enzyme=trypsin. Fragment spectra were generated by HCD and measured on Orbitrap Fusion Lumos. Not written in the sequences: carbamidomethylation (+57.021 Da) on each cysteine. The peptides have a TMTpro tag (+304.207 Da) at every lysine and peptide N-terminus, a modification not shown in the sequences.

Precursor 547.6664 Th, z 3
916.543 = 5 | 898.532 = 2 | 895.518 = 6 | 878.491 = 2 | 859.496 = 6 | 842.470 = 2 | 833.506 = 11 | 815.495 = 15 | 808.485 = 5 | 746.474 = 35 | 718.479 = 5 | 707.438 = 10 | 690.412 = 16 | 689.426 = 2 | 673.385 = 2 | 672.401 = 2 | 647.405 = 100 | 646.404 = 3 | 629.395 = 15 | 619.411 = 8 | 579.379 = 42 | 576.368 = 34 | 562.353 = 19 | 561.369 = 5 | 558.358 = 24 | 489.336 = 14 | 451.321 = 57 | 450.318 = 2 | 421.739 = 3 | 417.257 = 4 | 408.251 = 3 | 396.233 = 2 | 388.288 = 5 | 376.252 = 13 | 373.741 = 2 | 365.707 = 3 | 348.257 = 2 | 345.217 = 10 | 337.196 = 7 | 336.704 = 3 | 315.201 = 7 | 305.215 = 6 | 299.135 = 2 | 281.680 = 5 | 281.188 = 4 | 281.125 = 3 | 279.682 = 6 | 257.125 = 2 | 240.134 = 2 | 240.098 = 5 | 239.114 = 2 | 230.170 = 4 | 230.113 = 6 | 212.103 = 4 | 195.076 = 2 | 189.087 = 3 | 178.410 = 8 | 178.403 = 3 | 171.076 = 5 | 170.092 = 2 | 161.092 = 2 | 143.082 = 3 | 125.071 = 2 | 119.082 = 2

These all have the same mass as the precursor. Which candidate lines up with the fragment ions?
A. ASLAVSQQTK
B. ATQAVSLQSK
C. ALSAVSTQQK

The answer is C. Totals of matched b and y ions: 8 for A, 2 for B and 11 for C.

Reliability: 99%
Labelled peaks: 161.092 -> int(ST-CO) | 171.076 -> int(ST-H2O) | 189.087 -> int(ST) | 212.103 -> int(TQ-H2O) | 230.113 -> int(TQ) | 257.125 -> int(QQ) | 281.680 -> y2-NH3++ | 305.215 -> tag ion | 348.257 -> a1 | 376.252 -> b1 | 396.233 -> y4-NH3++ | 451.321 -> y1 | 489.336 -> b2 | 558.358 -> b3-H2O | 561.369 -> y2-H2O | 562.353 -> y2-NH3 | 576.368 -> b3 | 579.379 -> y2 | 619.411 -> a4 | 629.395 -> b4-H2O | 647.405 -> b4 | 689.426 -> y3-H2O | 690.412 -> y3-NH3 | 707.438 -> y3 | 718.479 -> a5 | 746.474 -> b5 | 808.485 -> y4 | 815.495 -> b6-H2O | 833.506 -> b6 | 878.491 -> y5-NH3 | 895.518 -> y5 | 916.543 -> b7-H2O